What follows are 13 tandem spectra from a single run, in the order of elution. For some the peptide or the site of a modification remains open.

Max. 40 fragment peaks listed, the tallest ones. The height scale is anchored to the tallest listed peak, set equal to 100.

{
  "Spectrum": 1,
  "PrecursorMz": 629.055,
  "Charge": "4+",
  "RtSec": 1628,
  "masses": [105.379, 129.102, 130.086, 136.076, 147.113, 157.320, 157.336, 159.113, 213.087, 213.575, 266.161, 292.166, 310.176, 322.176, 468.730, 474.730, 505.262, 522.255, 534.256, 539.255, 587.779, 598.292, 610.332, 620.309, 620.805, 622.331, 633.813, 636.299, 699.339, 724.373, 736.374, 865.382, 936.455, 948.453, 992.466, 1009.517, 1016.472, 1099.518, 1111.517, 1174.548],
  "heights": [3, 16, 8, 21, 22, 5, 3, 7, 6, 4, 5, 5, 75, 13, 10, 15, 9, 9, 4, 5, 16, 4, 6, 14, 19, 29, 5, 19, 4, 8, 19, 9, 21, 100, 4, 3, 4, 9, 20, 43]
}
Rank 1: SRGSQSVEGAGVMAGEPPSHSSGGRK with an M+1 precursor
Estimated confidence: tentative
Ion assignments: 129.10 -> y1-H2O, 130.09 -> y1-NH3, 147.11 -> y1, 505.26 -> y10 2+, 598.29 -> y12 2+, 633.81 -> y13 2+, 699.34 -> y14 2+, 1009.52 -> y10, 1016.47 -> b11, 1174.55 -> b25-H2O 2+

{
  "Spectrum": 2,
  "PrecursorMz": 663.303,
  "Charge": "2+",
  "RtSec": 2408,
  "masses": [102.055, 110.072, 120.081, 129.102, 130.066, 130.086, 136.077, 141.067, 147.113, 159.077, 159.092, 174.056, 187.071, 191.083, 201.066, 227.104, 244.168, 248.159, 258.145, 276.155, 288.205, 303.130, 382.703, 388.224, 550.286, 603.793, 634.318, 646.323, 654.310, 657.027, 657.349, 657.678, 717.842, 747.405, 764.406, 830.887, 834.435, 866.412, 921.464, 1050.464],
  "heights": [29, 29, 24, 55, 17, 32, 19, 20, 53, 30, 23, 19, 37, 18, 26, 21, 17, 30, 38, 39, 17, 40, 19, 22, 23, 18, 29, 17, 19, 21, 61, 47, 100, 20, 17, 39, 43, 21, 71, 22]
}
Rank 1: ADW[Dioxidation]SSLSRDEK
Estimated confidence: good
Share of listed intensity explained: 42% | Protein's organism: Mus musculus | Order not shown by the fragments: A1-D2, S7-D9
Ion assignments: 102.06 -> immonium E, 129.10 -> y1-H2O, 130.09 -> y1-NH3, 147.11 -> y1, 159.08 -> a2, 159.09 -> immonium W, 187.07 -> b2, 258.15 -> y2-H2O, 276.16 -> y2, 634.32 -> y5, 747.41 -> y6, 834.44 -> y7, 921.46 -> y8, 1050.46 -> b9

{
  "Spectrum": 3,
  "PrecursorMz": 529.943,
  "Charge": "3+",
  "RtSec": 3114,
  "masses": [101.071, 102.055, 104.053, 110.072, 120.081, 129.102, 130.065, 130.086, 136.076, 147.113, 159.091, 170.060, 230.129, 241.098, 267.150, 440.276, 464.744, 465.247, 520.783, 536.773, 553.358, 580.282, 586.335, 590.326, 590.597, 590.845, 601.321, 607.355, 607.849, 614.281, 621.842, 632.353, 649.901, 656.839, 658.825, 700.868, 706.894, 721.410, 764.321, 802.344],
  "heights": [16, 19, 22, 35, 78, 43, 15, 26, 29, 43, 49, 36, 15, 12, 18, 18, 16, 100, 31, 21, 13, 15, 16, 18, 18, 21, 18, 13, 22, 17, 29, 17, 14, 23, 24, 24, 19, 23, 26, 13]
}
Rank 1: WAQYEQDLLHRK with an M+1 precursor
Estimated confidence: good
Share of listed intensity explained: 36% | Protein's organism: Mus musculus | Order not shown by the fragments: A2-Q3, Y4-L8, H10-R11
Ion assignments: 101.07 -> immonium Q, 102.06 -> immonium E, 110.07 -> immonium H, 129.10 -> y1-H2O, 130.09 -> y1-NH3, 136.08 -> immonium Y, 147.11 -> y1, 159.09 -> immonium W, 230.13 -> a2, 440.28 -> y3, 553.36 -> y4, 601.32 -> y9 2+, 656.84 -> y10-NH3 2+, 700.87 -> y11 2+

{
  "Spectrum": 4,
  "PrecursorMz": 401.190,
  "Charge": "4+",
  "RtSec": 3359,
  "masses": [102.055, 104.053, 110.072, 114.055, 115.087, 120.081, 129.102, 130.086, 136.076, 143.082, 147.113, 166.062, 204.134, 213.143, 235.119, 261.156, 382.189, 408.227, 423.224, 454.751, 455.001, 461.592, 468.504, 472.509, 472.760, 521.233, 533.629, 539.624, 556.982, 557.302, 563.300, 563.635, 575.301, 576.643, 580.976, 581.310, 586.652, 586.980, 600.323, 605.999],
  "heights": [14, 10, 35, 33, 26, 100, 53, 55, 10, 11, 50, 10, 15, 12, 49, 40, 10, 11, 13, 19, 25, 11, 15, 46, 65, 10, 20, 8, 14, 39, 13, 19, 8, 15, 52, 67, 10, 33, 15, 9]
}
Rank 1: PHFMALHCQEFGGK
Estimated confidence: good
Share of listed intensity explained: 41% | Protein's organism: Mus musculus | Order not shown by the fragments: P1-H2, M4-E10
Ion assignments: 102.06 -> immonium E, 104.05 -> immonium M, 110.07 -> immonium H, 120.08 -> immonium F, 129.10 -> y1-H2O, 130.09 -> y1-NH3, 147.11 -> y1, 204.13 -> y2, 235.12 -> b2, 261.16 -> y3, 382.19 -> b3, 408.23 -> y4

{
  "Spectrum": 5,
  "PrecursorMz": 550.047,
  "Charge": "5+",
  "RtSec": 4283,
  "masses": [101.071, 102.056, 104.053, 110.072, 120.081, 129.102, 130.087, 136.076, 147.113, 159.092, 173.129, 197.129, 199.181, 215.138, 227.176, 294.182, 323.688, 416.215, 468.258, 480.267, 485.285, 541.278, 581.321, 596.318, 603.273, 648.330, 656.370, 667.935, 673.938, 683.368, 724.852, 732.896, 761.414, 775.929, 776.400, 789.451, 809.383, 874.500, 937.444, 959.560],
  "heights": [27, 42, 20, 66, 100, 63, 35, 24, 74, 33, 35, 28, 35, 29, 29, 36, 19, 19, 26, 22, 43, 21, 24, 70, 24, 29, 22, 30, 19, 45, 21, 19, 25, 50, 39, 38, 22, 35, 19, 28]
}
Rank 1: EIRSQLECHSDQN[Deamidated]MHQAEEWFK
Estimated confidence: fair
Ion assignments: 101.07 -> immonium Q, 102.06 -> a1, 104.05 -> immonium M, 110.07 -> immonium H, 120.08 -> immonium F, 129.10 -> y1-H2O, 130.09 -> y1-NH3, 147.11 -> y1, 159.09 -> immonium W, 215.14 -> a2, 294.18 -> y2, 468.26 -> b4-H2O, 485.29 -> IRSQ internal, 596.32 -> b5-H2O, 603.27 -> y9 2+, 673.94 -> y16 3+, 809.38 -> y6, 937.44 -> y7

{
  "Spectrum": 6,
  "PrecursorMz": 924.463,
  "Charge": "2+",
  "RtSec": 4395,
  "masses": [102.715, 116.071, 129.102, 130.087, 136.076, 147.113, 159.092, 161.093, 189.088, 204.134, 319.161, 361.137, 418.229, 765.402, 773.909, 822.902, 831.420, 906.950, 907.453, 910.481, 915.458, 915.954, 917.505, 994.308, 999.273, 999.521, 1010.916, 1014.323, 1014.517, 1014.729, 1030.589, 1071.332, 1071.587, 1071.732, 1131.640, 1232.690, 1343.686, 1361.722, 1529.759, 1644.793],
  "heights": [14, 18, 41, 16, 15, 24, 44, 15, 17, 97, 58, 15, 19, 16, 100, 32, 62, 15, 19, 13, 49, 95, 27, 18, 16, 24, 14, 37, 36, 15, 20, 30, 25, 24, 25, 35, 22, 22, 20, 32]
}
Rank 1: WN[Deamidated]GQETTLTRELVDGK
Estimated confidence: firm
Share of listed intensity explained: 68% | Protein's organism: Mus musculus | Order not shown by the fragments: G3-Q4, T9-L12
Ion assignments: 129.10 -> y1-H2O, 130.09 -> y1-NH3, 147.11 -> y1, 159.09 -> immonium W, 204.13 -> y2, 319.16 -> y3, 418.23 -> y4, 765.40 -> y14-NH3 2+, 773.91 -> y14 2+, 822.90 -> b14 2+, 831.42 -> y15 2+, 915.46 -> prec-H2O 2+, 915.95 -> prec-NH3 2+, 917.51 -> y8, 1030.59 -> y9, 1131.64 -> y10, 1232.69 -> y11, 1361.72 -> y12, 1529.76 -> b13, 1644.79 -> b14

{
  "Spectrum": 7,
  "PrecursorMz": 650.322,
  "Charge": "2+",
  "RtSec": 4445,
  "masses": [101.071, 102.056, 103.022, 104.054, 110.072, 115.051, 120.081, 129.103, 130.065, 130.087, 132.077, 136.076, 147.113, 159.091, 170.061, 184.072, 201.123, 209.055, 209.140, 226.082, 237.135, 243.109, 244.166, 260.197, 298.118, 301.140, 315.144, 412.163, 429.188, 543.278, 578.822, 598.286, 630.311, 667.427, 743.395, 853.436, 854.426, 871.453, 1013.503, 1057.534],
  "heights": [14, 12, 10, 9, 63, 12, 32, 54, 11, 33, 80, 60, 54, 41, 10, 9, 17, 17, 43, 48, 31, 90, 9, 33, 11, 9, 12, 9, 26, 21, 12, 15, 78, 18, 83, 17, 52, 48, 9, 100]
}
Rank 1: NQWQLSAD[Dehydrated]DLK
Estimated confidence: tentative
Lower-ranked matches: NQWQLSADD[Dehydrated]LK (tentative)
The doubt is over which residue is modified.
Protein's organism: Mus musculus
Ion assignments for the leading candidate: 101.07 -> immonium Q, 129.10 -> y1-H2O, 130.09 -> y1-NH3, 147.11 -> y1, 159.09 -> immonium W, 201.12 -> LS internal, 226.08 -> b2-NH3, 243.11 -> b2, 260.20 -> y2, 315.14 -> QW internal, 412.16 -> b3-NH3, 429.19 -> b3, 543.28 -> y5, 630.31 -> y6, 743.40 -> y7, 853.44 -> y8-H2O, 854.43 -> y8-NH3, 871.45 -> y8, 1057.53 -> y9

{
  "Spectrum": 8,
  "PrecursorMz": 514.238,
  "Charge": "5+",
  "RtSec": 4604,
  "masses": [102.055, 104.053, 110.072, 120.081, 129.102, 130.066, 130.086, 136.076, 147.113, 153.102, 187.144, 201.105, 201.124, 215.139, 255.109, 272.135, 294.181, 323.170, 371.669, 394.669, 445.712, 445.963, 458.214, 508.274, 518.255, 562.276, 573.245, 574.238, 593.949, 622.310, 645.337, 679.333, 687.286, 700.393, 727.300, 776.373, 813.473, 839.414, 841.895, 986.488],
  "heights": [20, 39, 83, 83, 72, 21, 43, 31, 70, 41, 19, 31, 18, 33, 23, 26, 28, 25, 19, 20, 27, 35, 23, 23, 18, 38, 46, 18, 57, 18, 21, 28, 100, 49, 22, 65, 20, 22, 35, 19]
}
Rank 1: DRWN[Deamidated]NTPMDEALHFGHHDVFK
Estimated confidence: good
Lower-ranked matches: DRWNN[Deamidated]TPMDEALHFGHHDVFK (speculative)
The doubt is over which residue is modified.
Share of listed intensity explained: 69% | Protein's organism: Mus musculus | Order not shown by the fragments: D1-R2, D9-L12, G15-H16, D18-V19
Ion assignments for the leading candidate: 102.06 -> immonium E, 104.05 -> immonium M, 110.07 -> immonium H, 120.08 -> immonium F, 129.10 -> y1-H2O, 130.09 -> y1-NH3, 147.11 -> y1, 255.11 -> b2-NH3, 272.14 -> b2, 294.18 -> y2, 323.17 -> y5 2+, 394.67 -> b6 2+, 458.21 -> b3, 508.27 -> y4, 562.28 -> y9 2+, 573.25 -> b4, 593.95 -> y15 3+, 645.34 -> y5, 687.29 -> b5, 776.37 -> y13 2+, 839.41 -> y7, 841.90 -> y14 2+, 986.49 -> y8

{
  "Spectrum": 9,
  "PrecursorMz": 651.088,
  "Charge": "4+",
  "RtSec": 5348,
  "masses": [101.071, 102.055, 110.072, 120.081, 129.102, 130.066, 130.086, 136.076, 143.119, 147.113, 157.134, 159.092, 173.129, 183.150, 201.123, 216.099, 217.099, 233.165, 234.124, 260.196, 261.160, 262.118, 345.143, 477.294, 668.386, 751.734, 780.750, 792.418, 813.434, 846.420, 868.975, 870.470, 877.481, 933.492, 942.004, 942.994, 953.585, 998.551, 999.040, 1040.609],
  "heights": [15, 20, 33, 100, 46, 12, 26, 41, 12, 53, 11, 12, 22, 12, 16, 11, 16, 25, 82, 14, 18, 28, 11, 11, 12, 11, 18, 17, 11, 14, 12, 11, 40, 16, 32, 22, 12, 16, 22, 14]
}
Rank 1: NFSGAELEGLVRAAQSTAMN[Deamidated]RHIK
Estimated confidence: fair
Ion assignments: 101.07 -> immonium Q, 102.06 -> immonium E, 110.07 -> immonium H, 120.08 -> immonium F, 129.10 -> y1-H2O, 130.09 -> y1-NH3, 147.11 -> y1, 216.10 -> QS internal, 234.12 -> a2, 260.20 -> y2, 262.12 -> b2, 345.14 -> SGAE internal, 668.39 -> y5, 751.73 -> y21 3+, 780.75 -> y22 3+, 792.42 -> y14 2+, 868.98 -> y16-NH3 2+, 870.47 -> y7, 877.48 -> y16 2+, 933.49 -> y17-NH3 2+, 942.00 -> y17 2+, 998.55 -> y18 2+

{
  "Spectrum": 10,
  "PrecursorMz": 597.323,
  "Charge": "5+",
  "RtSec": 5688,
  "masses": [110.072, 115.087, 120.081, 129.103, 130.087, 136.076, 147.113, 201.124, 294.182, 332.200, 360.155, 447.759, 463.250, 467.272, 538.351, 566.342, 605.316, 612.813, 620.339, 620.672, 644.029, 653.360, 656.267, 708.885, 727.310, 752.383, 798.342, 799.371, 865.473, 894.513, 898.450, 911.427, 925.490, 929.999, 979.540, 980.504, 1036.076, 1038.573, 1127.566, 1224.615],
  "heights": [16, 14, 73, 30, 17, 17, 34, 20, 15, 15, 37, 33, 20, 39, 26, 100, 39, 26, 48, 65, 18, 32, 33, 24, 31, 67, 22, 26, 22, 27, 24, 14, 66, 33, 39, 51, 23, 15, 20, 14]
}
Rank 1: KPIRSTVLSLDWHPNNVLLAAGSCDFK with an M+1 precursor
Estimated confidence: good
Share of listed intensity explained: 41% | Order not shown by the fragments: K1-N16, G22-D25
Ion assignments: 110.07 -> immonium H, 120.08 -> immonium F, 129.10 -> y1-H2O, 130.09 -> y1-NH3, 147.11 -> y1, 294.18 -> y2, 620.34 -> b16 3+, 620.67 -> b16 3+ isotope, 653.36 -> b17 3+, 656.27 -> y6, 727.31 -> y7, 798.34 -> y8, 911.43 -> y9, 930.00 -> b16 2+, 979.54 -> b17 2+, 1036.08 -> b18 2+

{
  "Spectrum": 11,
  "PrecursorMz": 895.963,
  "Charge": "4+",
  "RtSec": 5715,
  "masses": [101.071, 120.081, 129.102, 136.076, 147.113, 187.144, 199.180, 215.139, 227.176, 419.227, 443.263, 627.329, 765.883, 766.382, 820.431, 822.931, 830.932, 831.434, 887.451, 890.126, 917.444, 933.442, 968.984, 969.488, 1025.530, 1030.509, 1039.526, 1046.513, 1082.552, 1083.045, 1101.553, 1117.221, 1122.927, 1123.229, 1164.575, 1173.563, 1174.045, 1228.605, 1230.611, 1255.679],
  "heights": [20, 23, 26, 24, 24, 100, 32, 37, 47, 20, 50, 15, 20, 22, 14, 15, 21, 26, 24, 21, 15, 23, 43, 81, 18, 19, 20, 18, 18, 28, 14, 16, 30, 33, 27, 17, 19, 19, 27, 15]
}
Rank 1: TISAKTHNSALEYNIFEGMECRGSPLVVISQGK with an M+1 precursor
Estimated confidence: fair
Lower-ranked matches: TISAKTHNSALEYN[Deamidated]IFEGMECRGSPLVVISQGK (speculative)
The extra dalton could be deamidation or an isotope peak.
Protein's organism: Mus musculus
Ion assignments for the leading candidate: 101.07 -> immonium Q, 120.08 -> immonium F, 129.10 -> y1-H2O, 136.08 -> immonium Y, 147.11 -> y1, 187.14 -> a2, 215.14 -> b2, 419.23 -> y4, 627.33 -> b12 2+, 765.88 -> b14 2+, 766.38 -> b14 2+ isotope, 830.93 -> y16 2+, 831.43 -> y16 2+ isotope, 887.45 -> b16-NH3 2+, 968.98 -> y18 2+, 969.49 -> y18 2+ isotope, 1025.53 -> y19 2+, 1082.55 -> y20 2+, 1083.05 -> y20 2+ isotope, 1228.61 -> y22 2+

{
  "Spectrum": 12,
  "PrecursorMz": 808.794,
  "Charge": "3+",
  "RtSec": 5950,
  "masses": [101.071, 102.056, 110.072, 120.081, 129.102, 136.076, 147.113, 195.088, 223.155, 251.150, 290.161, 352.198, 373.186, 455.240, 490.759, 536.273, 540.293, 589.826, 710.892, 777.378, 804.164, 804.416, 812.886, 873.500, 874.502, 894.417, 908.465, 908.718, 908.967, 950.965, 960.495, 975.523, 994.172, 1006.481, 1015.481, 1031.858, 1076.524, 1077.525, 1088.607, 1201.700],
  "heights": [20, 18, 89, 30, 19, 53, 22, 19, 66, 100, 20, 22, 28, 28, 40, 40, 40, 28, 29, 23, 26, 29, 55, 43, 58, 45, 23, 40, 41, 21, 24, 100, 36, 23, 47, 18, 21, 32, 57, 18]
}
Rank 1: LLRNM[Oxidation]GAHAVVLELLQIPYEK with an M+1 precursor
Estimated confidence: fair
Lower-ranked matches: LLRNMGAH[Oxidation]AVVLELLQIPYEK with an M+1 precursor (speculative)
The doubt is over which residue is modified.
Protein's organism: Mus musculus
Ion assignments for the leading candidate: 101.07 -> immonium Q, 102.06 -> immonium E, 110.07 -> immonium H, 129.10 -> y1-H2O, 136.08 -> immonium Y, 147.11 -> y1, 455.24 -> b8 2+, 490.76 -> b9 2+, 536.27 -> y4, 540.29 -> b10 2+, 589.83 -> b11 2+, 710.89 -> b13 2+

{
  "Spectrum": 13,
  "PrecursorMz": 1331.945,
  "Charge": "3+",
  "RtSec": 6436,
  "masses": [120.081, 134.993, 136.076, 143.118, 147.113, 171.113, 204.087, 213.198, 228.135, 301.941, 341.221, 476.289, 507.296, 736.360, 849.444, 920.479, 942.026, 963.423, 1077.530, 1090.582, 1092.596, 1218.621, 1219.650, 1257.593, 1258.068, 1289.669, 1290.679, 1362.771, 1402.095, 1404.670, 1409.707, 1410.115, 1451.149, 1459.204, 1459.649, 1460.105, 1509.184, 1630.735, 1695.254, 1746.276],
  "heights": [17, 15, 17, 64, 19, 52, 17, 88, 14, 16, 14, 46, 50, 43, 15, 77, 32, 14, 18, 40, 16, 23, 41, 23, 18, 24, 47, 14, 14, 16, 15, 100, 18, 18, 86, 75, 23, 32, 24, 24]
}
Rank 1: GILGYTEDQVVSCDFNSN[Deamidated]SHSSTFDAGAGIALNDNFVK
Estimated confidence: speculative
Lower-ranked matches: GILGYTEDQVVSCDFN[Deamidated]SNSHSSTFDAGAGIALNDNFVK (speculative)
The doubt is over which residue is modified.
Ion assignments for the leading candidate: 120.08 -> immonium F, 136.08 -> immonium Y, 143.12 -> a2, 147.11 -> y1, 171.11 -> b2, 228.14 -> QV internal, 341.22 -> b4, 507.30 -> y4, 736.36 -> y6, 849.44 -> y7, 920.48 -> y8, 1090.58 -> y10, 1257.59 -> y24 2+, 1289.67 -> y13, 1410.12 -> y27 2+, 1451.15 -> y28-NH3 2+, 1459.65 -> y28 2+, 1509.18 -> y29 2+, 1630.74 -> y31 2+, 1695.25 -> y32 2+

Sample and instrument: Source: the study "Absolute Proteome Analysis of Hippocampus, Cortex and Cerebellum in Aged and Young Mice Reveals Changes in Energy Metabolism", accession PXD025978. The sample material stems from Mus musculus. Brain regions lysed in SDS; MED FASP digestion with LysC then trypsin without cysteine alkylation; LC-MS/MS on Q Exactive HF; MaxQuant analysis with total protein approach quantification. Conditions of this sample: strain: C57BL/10J; extract: SDS lysate, MED FASP LysC and trypsin digest. The protein sample was treated with trypsin for digestion. Measured on Q Exactive HF (HCD).